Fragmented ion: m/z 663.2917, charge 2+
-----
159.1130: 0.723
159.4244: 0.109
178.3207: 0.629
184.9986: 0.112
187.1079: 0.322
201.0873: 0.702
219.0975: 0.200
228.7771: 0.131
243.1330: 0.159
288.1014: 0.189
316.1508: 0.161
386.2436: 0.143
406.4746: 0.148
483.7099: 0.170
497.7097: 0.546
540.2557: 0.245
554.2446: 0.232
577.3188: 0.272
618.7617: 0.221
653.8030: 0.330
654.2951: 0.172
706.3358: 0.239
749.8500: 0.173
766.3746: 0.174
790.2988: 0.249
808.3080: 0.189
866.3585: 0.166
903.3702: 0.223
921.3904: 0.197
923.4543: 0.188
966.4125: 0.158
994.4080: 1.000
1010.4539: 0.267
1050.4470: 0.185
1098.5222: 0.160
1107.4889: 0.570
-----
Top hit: SVEM[Oxidation]HHEQLEA
Match confidence: 65%
Could also be: SVEMH[Oxidation]HEQLEA - 15%; SVEMHH[Oxidation]EQLEA - 15%
Positional isomers that this scan does not fully resolve.
Neutral mass: 1324.569 Da
Annotated peaks (top candidate): 159.11 = a_2, 187.11 = b_2, 201.09 = y_2-H2O, 219.10 = y_2, 243.13 = internal LE, 316.15 = b_3, 497.71 = b_8++, 554.24 = b_9++, 618.76 = b_10++, 654.30 = precursor-H2O++, 866.36 = b_7, 966.41 = a_8, 994.41 = b_8, 1010.45 = y_8, 1107.49 = b_9

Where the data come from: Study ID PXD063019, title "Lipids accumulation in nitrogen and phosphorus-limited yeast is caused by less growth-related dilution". The study's record names Yarrowia lipolytica and Rhodotorula toruloides. Sample conditions: strain: IFO0880; material: cells; method: label-free data-dependent acquisition, Orbitrap Fusion Lumos. Protease: trypsin. Fragmented by HCD.